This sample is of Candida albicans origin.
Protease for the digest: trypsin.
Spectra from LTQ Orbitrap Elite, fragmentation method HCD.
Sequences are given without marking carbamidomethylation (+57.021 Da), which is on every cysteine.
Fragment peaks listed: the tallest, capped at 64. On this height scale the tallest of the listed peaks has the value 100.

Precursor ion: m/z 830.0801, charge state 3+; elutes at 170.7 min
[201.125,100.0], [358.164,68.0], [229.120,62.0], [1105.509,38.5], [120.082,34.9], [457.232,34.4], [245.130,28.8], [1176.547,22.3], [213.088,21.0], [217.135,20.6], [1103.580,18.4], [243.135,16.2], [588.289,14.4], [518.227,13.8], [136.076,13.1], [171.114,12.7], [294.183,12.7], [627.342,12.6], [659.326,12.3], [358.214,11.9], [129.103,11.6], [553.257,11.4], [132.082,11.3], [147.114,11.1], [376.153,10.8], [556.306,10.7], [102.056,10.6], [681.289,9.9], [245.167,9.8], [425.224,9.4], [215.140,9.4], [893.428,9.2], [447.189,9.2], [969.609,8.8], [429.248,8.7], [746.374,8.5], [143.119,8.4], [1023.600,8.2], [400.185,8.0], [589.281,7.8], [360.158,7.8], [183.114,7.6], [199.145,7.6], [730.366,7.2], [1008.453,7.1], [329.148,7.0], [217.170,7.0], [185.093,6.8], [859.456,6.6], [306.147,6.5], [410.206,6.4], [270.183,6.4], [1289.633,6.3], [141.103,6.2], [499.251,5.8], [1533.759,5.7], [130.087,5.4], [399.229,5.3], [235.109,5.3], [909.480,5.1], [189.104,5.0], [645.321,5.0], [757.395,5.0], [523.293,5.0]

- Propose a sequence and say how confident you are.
  DIEVVAVNDPFIAPDYAAYMFK (confidence 99%)

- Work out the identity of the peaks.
  102.056 → imm(E)
120.082 → imm(F)
129.103 → y1-H2O
130.087 → y1-NH3
136.076 → imm(Y)
143.119 → int. VA-CO
147.114 → y1
171.114 → int. VA
185.093 → int. DP-CO
199.145 → int. VV
201.125 → a2
213.088 → int. DP
215.140 → int. IE-CO
217.135 → int. PF-CO
229.120 → b2
235.109 → int. YA
243.135 → int. IE
245.130 → int. PF
270.183 → int. VVA
294.183 → y2
306.147 → int. YAA
329.148 → int. VND
358.164 → b3
358.214 → int. PFI
360.158 → int. DPF
376.153 → int. PDY
399.229 → int. EVVA
400.185 → int. AVND
425.224 → y3
447.189 → int. APDY
457.232 → b4
518.227 → int. PDYAA
553.257 → y9^2
556.306 → b5
588.289 → y4
627.342 → b6
645.321 → y11^2
659.326 → y5
681.289 → int. PDYAAY
730.366 → y6
893.428 → y7
1008.453 → y8
1105.509 → y9
1176.547 → y10
1289.633 → y11
1533.759 → y13